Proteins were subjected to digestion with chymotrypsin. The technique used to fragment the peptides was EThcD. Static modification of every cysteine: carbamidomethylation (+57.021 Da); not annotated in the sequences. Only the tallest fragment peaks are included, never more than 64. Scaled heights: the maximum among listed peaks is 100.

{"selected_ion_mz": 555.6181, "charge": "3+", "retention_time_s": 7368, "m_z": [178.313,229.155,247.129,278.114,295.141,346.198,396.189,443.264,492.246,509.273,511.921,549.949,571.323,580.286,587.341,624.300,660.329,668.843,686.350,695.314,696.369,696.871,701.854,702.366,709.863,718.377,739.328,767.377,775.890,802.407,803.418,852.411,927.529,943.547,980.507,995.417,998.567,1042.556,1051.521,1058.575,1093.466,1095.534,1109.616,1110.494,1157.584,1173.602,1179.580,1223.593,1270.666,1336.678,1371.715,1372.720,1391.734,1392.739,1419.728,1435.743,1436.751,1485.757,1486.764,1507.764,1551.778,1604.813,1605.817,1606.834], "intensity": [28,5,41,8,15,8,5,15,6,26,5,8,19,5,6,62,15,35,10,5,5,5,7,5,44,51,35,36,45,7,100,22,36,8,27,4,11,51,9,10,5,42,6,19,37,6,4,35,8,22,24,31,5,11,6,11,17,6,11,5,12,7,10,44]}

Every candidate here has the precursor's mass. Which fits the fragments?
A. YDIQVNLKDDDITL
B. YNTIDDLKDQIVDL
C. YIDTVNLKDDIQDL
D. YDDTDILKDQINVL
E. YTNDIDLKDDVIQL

B

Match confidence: 99%
What each peak is:
247.129  y2
346.198  y3
587.341  y5
702.366  y6
943.547  y8
1058.575  y9
1173.602  y10
443.264  z4
571.323  z5
686.350  z6
927.529  z8
1042.556  z9
1157.584  z10
1270.666  z11
1371.715  z12
1485.757  z13
278.114  b2
492.246  b4
660.329  b11(2+)
709.863  b12(2+)
767.377  b13(2+)
295.141  c2
396.189  c3
509.273  c4
624.300  c5
739.328  c6
852.411  c7
980.507  c8
1095.534  c9
1223.593  c10
1336.678  c11
668.843  c11(2+)
1435.743  c12
718.377  c12(2+)
775.890  c13(2+)
1372.720  z12+H
1486.764  z13+H
1436.751  c12 iso1